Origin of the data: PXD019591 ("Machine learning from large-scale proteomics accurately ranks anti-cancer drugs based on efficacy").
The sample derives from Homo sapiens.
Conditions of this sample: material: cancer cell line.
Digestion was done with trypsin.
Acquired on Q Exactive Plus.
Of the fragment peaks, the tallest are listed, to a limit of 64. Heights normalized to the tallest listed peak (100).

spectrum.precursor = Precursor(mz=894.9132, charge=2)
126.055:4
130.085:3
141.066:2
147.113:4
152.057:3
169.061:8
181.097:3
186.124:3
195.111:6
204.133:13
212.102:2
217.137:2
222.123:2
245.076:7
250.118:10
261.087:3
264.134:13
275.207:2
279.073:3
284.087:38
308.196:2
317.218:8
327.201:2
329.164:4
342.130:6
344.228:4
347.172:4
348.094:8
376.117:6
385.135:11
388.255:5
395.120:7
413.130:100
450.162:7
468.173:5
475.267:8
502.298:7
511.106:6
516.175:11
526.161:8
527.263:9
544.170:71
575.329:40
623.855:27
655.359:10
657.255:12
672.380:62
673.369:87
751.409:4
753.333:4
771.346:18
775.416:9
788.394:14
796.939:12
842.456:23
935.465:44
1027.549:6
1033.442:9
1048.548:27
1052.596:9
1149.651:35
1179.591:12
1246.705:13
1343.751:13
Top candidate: T[+79.9663]PS[+79.9663]PPPPIPEDIALGK
Reliability: confident, 99%
Also possible: none
Monoisotopic mass: 1787.8148 Da
Precursor error: -1.6 ppm
Bond coverage: 10 of 15
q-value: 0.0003
Protein: Zinc finger CCCH domain-containing protein 13 (ZC3H13, Q5T200)
Assignments: 147.113 -> y(1) +K; 204.133 -> y(2) +G; 317.218 -> y(3) +L; 388.255 -> y(4) +A; 842.456 -> y(8); 1052.596 -> y(10) +PI; 1149.651 -> y(11) +P; 575.329 -> y(11)^2; 1246.705 -> y(12) +P; 623.855 -> y(12)^2; 1343.751 -> y(13) +P; 672.380 -> y(13)^2; 279.073 -> b(2) +T[+79.9663]P; 130.085 -> y(1)-NH3; 186.124 -> y(2)-H2O; 181.097 -> b(2)-H3PO4; 348.094 -> b(3)-H3PO4; 308.196 -> internal-PPI; 342.130 -> internal-PED; 502.298 -> internal-PPPPI